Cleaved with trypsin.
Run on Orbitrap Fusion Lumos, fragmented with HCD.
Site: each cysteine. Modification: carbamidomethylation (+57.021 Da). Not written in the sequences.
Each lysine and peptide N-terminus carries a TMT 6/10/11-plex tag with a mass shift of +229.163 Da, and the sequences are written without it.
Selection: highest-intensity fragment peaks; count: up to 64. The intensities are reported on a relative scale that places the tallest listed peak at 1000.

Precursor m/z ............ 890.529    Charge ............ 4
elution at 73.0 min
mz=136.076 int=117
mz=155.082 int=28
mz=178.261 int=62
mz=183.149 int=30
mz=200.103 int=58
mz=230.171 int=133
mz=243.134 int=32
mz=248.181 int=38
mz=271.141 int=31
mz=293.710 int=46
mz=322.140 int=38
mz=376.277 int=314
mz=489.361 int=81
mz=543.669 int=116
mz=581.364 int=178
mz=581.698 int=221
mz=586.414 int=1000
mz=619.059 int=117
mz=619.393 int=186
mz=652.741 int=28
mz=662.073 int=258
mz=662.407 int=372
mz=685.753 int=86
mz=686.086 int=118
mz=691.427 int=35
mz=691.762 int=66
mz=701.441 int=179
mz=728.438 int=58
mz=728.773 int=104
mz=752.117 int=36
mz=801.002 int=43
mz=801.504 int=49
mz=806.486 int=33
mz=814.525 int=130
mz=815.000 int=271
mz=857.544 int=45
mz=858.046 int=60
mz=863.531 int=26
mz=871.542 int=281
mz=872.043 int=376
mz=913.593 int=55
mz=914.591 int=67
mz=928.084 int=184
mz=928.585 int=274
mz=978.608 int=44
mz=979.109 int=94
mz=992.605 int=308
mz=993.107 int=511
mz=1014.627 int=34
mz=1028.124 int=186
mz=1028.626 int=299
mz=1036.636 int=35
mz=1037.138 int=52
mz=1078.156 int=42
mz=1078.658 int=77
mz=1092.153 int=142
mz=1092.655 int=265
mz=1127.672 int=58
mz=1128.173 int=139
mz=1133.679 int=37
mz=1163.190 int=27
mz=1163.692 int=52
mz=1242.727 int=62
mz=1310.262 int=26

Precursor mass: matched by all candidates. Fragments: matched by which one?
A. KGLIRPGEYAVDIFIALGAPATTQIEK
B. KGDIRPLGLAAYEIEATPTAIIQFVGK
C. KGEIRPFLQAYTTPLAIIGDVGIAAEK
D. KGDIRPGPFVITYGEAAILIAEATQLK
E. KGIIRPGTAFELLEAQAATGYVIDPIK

E fits best. Matches (b and y ions) = 1 for A, 1 for B, 1 for C, 2 for D and 23 for E.

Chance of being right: 0.99
Assigned peaks: 376.277 is y1 +K | 489.361 is y2 +I | 586.414 is y3 +P | 293.710 is y3++ | 701.441 is y4 +D | 814.525 is y5 +I | 913.593 is y6 +V | 1133.679 is y8 +GY | 815.000 is b11++ | 543.669 is b11+++ | 871.542 is b12++ +L | 581.364 is b12+++ | 928.084 is b13++ +L | 619.059 is b13+++ | 992.605 is b14++ +E | 662.073 is b14+++ | 1028.124 is b15++ +A | 685.753 is b15+++ | 1092.153 is b16++ +Q | 728.438 is b16+++ | 1127.672 is b17++ +A | 752.117 is b17+++ | 1163.190 is b18++ +A | 806.486 is b11-NH3++ | 155.082 is int. PG | 200.103 is int. AQ | 243.134 is int. EL | 271.141 is int. AQA | 322.140 is int. TGY | 136.076 is imm(Y) | 230.171 is whole tag | 581.698 is b12+++ M+1 | 619.393 is b13+++ M+1 | 662.407 is b14+++ M+1 | 686.086 is b15+++ M+1 | 728.773 is b16+++ M+1 | 872.043 is b12++ M+1 | 928.585 is b13++ M+1 | 993.107 is b14++ M+1 | 1028.626 is b15++ M+1 | 1092.655 is b16++ M+1 | 1128.173 is b17++ M+1 | 1163.692 is b18++ M+1